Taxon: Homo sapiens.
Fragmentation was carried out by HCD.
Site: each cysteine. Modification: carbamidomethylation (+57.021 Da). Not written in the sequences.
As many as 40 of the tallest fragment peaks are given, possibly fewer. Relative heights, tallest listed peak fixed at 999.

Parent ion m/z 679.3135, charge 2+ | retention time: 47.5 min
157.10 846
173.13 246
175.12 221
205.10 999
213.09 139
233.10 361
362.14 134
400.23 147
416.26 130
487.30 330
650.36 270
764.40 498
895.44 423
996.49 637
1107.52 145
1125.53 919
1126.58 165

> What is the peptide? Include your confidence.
{"TMETMNYAQIR": "99%"}

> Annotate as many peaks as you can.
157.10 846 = ?
173.13 246 = ?
175.12 221 = y1
205.10 999 = a2
213.09 139 = ?
233.10 361 = b2
362.14 134 = b3
400.23 147 = ?
416.26 130 = y3
487.30 330 = y4
650.36 270 = y5
764.40 498 = y6
895.44 423 = y7
996.49 637 = y8
1107.52 145 = y9-H2O
1125.53 919 = y9
1126.58 165 = ?